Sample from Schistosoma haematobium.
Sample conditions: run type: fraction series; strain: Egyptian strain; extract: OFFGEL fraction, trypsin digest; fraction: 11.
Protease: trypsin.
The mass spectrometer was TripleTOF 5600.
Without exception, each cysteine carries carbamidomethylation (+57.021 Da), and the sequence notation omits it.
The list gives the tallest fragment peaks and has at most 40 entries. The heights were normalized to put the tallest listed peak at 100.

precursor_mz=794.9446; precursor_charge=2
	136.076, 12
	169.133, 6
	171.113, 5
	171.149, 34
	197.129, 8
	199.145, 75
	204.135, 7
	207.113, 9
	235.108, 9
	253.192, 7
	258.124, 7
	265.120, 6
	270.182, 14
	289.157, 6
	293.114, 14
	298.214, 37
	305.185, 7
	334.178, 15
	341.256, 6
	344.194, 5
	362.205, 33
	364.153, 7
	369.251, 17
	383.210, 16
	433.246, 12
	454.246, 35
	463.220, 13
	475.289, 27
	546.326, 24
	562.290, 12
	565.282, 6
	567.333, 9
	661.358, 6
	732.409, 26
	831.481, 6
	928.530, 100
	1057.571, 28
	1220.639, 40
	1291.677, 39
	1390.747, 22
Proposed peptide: VVVAYEPVWAIGTGK (prob. 0.99)
PTMs: none | Chemical formula: C76H117N17O20 | Calculated mass: 1587.8661 Da | Mass error: +5.4 ppm | Explained intensity: 96% | Precursor neutral mass: 1587.875 Da
What each peak is:
| m/z | ion |
|---|---|
| 136.08 | Y immonium |
| 169.13 | int PV-CO |
| 171.11 | int VA |
| 171.15 | a2 |
| 197.13 | int PV |
| 199.15 | b2 |
| 204.14 | y2 |
| 207.11 | int AY-CO |
| 235.11 | int AY |
| 258.12 | int WA |
| 265.12 | int YE-CO |
| 270.18 | int VVA |
| 293.11 | int YE |
| 298.21 | b3 |
| 305.19 | y3 |
| 334.18 | int VAY |
| 341.26 | a4 |
| 344.19 | y4-H2O |
| 362.21 | y4 |
| 364.15 | int AYE |
| 369.25 | b4 |
| 383.21 | int PVW |
| 433.25 | int VVAY |
| 454.25 | int PVWA |
| 463.22 | int VAYE |
| 475.29 | y5 |
| 546.33 | y6 |
| 567.33 | int PVWAI |
| 661.36 | b6 |
| 732.41 | y7 |
| 831.48 | y8 |
| 928.53 | y9 |
| 1057.57 | y10 |
| 1220.64 | y11 |
| 1291.68 | y12 |
| 1390.75 | y13 |